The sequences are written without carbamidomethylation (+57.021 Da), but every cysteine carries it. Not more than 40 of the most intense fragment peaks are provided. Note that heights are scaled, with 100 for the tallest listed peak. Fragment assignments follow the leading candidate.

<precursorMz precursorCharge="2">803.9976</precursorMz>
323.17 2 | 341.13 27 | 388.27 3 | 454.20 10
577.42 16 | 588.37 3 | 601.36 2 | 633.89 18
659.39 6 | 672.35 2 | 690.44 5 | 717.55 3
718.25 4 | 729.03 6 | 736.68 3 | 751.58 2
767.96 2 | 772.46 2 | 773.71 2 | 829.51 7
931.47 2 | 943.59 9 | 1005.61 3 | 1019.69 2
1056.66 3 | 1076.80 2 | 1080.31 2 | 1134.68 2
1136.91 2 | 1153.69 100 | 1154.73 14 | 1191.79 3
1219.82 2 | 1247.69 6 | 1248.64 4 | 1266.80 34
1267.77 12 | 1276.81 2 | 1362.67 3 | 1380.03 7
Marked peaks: 388.27: y4, 588.37: y6, 659.39: y7, 772.46: y8, 829.51: y9, 943.59: y10, 1056.66: y11, 1153.69: y12, 577.42: y12++, 1266.80: y13, 633.89: y13++, 690.44: y14++, 341.13: b3, 454.20: b4, 1019.69: b10, 1219.82: b12, 1276.81: b13, 323.17: b3-H2O, 931.47: b9-NH3, 1191.79: a12, 1154.73: y12 iso1, 1267.77: y13 iso1
Sequence: NLILPINGLASIGAIK - secure, 99%
Mods: none | Molecular formula: C74H131N19O20 | Calculated mass: 1605.9818 Da | Explained intensity: 83% | Bonds covered: 11 of 15 | Protein's organism: Mesomycoplasma hyopneumoniae | Order taken from the database: N1-L2, S11-I12, A14-K16

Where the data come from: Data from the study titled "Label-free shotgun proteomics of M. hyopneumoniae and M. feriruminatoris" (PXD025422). The study's record names Mesomycoplasma hyopneumoniae 232 and Mycoplasma feriruminatoris. Experimental condition: strain: 232; material: cells; medium: Hayflick medium without glucose with 0.5% sodium pyruvate; time: 48 h growth. The proteins had been digested by trypsin. Mass spectrometer: LTQ Orbitrap Velos. Fragmentation method: CID. MS2 resolution: low (0.5 m/z tolerance).